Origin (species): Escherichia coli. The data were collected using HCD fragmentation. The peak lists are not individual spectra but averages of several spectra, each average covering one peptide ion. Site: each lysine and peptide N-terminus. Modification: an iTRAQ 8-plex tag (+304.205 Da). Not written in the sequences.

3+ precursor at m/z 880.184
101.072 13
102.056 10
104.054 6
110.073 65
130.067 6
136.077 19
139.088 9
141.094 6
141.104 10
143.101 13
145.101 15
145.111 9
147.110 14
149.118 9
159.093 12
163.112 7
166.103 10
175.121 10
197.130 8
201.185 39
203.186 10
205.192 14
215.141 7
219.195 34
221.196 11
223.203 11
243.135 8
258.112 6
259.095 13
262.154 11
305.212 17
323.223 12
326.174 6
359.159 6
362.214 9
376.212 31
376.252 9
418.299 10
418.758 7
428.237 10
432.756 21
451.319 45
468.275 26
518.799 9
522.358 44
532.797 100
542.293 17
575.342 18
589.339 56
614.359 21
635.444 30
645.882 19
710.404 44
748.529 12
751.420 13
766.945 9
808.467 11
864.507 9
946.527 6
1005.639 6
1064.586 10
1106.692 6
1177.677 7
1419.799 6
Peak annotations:
m/z 101.07: imm(Q)
m/z 102.06: imm(E)
m/z 110.07: imm(H)
m/z 197.13: int. LT-H2O
m/z 215.14: int. LT
m/z 243.14: int. EI
m/z 258.11: int. EQ
m/z 305.21: tag ion
m/z 359.16: int. TEQ
m/z 376.21: b4 2+
m/z 376.25: b1
m/z 432.76: b5 2+
m/z 451.32: y1
m/z 468.28: b6 2+
m/z 522.36: y2
m/z 532.80: b7 2+
m/z 589.34: b8 2+
m/z 614.36: b3
m/z 635.44: y3
m/z 645.88: b9 2+
m/z 710.40: b10 2+
m/z 748.53: y4
m/z 751.42: b4
m/z 766.95: b11 2+
m/z 808.47: b12-H2O 2+
m/z 864.51: b5
m/z 1005.64: y6
m/z 1064.59: b7
m/z 1177.68: b8
m/z 1419.80: b10
Candidates:
#1 ATHHIAEIIELTEQLIAK (0.99)
Formula: C105[13C]14H200N30[15N]2O34 | Monoisotopic mass: 2637.5315 Da | Share of listed intensity explained: 62% | Backbone bonds with an ion: 15 of 17 | Source protein: Cysteine--tRNA ligase (cysS, P21888) | Protein positions: 114-131 | Organism: Escherichia coli